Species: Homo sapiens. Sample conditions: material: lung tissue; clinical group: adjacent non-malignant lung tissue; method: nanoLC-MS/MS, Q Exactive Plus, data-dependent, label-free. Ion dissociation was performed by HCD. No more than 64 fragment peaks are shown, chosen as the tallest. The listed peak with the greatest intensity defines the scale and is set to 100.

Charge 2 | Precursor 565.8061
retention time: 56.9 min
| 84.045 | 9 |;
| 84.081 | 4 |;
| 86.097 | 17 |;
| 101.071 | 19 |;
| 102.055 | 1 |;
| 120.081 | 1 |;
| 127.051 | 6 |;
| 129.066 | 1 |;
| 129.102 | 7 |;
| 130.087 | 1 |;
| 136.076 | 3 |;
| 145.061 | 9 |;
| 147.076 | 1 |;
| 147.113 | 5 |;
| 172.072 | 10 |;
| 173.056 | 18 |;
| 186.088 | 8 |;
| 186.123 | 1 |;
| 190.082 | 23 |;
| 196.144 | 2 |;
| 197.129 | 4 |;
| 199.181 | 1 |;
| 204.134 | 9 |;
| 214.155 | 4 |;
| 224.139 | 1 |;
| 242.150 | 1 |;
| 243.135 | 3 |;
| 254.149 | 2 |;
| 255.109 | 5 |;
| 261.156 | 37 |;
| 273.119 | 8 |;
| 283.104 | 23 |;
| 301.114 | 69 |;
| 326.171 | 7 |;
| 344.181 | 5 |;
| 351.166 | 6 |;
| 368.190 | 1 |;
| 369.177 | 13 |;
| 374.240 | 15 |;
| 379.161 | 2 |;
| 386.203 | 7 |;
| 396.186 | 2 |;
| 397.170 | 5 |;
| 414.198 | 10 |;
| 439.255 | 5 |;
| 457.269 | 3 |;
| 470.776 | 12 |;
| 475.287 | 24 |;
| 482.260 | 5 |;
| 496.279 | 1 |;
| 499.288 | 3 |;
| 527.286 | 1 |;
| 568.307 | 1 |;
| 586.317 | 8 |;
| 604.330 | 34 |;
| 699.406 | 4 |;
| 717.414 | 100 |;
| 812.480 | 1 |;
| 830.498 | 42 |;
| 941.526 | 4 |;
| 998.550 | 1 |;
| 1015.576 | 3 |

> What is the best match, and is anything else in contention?
N(deam)GQILETIGGK - secure, 99%

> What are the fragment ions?
E-H2O immonium = 84.045, K-NH3 immonium = 84.081, L/I immonium = 86.097, Q immonium = 101.071, E immonium = 102.055, y1-H2O = 129.102, y1-NH3 = 130.087, a2 = 145.061, y1 = 147.113, b2 = 173.056, int(GQ) = 186.088, y2-H2O = 186.123, y2 = 204.134, int(QI-CO) = 214.155, int(QI) = 242.150, int(LE) = 243.135, y3 = 261.156, a3 = 273.119, b3-H2O = 283.104, b3 = 301.114, int(LET-H2O) = 326.171, int(LET) = 344.181, y4 = 374.240, a4 = 386.203, b4-H2O = 396.186, b4-NH3 = 397.170, b4 = 414.198, int(ILET) = 457.269, y9-H2O^2+ = 470.776, y5 = 475.287, y10-H2O^2+ = 499.288, b5 = 527.286, y6-H2O = 586.317, y6 = 604.330, y7-H2O = 699.406, y7 = 717.414, y8-H2O = 812.480, y8 = 830.498, y9-NH3 = 941.526, y10-NH3 = 998.550, y10 = 1015.576

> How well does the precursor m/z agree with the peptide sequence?
The calculated m/z is 565.8062, so the error is -0.2 ppm.

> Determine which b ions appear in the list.
b2, b3, b4 and b5.

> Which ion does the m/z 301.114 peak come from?
Peak m/z 301.114 -> b3: the first 3 residues (NGQ), charge 1+.